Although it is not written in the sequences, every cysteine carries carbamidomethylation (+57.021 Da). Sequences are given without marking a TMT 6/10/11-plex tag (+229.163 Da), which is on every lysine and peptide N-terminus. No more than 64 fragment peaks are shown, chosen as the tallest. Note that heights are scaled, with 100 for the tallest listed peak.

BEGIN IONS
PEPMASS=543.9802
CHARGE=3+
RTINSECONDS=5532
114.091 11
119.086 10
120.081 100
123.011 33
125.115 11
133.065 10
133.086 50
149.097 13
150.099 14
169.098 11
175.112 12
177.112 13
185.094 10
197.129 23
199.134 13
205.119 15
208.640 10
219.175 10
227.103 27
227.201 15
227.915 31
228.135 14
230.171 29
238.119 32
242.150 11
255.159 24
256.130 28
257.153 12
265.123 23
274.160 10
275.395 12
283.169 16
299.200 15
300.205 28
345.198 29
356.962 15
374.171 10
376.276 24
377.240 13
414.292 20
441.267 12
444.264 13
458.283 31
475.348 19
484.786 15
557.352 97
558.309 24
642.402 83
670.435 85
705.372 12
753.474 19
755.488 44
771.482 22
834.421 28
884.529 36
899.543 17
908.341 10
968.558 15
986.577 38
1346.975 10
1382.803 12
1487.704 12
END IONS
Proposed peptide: DIVLTQSPASLAVS
Assignment confidence: 99%
Modified residues: only the fixed ones; Theoretical neutral mass: 1628.9188 Da; Matched intensity: 31%; Neutral mass: 1628.919 Da; Specificity: one end was not made by the enzyme; Order taken from the database: P8-A12, V13-S14
Ions assigned: y2 = 205.119, cleaved tag = 230.171, int(SPA-H2O) = 238.119, int(SPA) = 256.130, b1 = 345.198, b2 = 458.283, b3 = 557.352, b4 = 670.435, b5-H2O = 753.474, b5 = 771.482, b6 = 899.543, b7-H2O = 968.558, b7 = 986.577

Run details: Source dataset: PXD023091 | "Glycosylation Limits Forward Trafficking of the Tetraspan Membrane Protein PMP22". Taxonomy: Homo sapiens. Sample details: strain: HEK293; material: cell lysate; treatment: anti-myc co-immunoprecipitation (PMP22 bait); extract: anti-myc immunoprecipitate; method: TMT 6-plex, MudPIT LC-MS/MS. The proteins had been digested by trypsin. For these spectra the fragmentation method was HCD.